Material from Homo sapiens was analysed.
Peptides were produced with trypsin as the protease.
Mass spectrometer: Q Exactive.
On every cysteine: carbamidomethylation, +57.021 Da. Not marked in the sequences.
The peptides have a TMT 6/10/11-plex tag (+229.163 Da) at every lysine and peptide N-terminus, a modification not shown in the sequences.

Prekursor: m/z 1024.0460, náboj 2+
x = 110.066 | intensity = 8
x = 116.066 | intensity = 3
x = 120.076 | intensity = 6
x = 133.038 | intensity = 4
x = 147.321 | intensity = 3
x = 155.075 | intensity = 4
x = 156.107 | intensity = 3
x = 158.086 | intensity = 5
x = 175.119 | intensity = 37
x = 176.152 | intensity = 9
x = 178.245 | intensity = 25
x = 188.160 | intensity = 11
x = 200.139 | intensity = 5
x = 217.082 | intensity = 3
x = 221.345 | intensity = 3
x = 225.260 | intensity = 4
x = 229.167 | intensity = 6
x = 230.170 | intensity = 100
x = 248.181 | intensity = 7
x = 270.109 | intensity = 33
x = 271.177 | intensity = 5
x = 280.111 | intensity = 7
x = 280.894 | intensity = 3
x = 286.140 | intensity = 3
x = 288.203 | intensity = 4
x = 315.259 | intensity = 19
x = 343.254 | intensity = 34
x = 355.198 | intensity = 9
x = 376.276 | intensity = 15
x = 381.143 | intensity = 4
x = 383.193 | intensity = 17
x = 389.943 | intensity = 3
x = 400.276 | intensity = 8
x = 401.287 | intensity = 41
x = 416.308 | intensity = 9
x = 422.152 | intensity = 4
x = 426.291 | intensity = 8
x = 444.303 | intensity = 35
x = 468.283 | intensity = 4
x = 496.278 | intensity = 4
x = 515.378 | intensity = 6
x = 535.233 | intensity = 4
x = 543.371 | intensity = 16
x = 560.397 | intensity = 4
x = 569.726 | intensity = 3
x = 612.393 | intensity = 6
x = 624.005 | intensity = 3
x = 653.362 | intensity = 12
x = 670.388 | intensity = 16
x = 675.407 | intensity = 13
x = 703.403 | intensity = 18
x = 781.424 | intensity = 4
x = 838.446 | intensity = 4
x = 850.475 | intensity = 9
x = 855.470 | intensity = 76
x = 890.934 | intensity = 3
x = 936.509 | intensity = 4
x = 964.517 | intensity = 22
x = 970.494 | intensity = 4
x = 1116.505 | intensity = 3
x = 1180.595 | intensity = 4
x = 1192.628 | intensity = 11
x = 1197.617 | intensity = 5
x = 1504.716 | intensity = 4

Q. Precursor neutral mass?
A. In daltons, 2046.077, from (m/z − 1.00728) × 2.

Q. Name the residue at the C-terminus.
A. Arginine (R)

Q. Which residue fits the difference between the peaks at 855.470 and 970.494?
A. A residue mass of 115.027, that of aspartate (D), matches the observed gap of 115.024.

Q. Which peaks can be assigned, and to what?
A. y1 +R at 175.119, y2 +L at 288.203, y3 +I at 401.287, y6 +PGD at 670.388, y8 +GQ at 855.470, y9 +D at 970.494, y11 +NI at 1197.617, y13 +CF at 1504.716, b1 +L at 343.254, b2 +T at 444.303, b3 +V at 543.371, b4 +C at 703.403, b5 +F at 850.475, b6 +N at 964.517, b8 +ID at 1192.628, y2-NH3 at 271.177, y6-NH3 at 653.362, y7-NH3 at 781.424, y8-NH3 at 838.446, y11-NH3 at 1180.595, b2-H2O at 426.291, a1 at 315.259, a2 at 416.308, a3 at 515.378, a4 at 675.407, int. PGD at 270.109, int. IDG at 286.140, int. PGDI at 383.193, int. CFN at 422.152, int. PGDIL at 496.278, int. CFNI at 535.233, whole tag at 230.170

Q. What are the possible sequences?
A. LTVCFNIDGQPGDILR
Reliability: very high
Other possibilities: none close

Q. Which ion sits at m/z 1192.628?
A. m/z 1192.628 corresponds to b8, i.e. the first 8 residues (LTVCFNID), charge 1+.

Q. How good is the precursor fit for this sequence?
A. m/z calculated: 1024.0458. Resulting error: +0.2 ppm.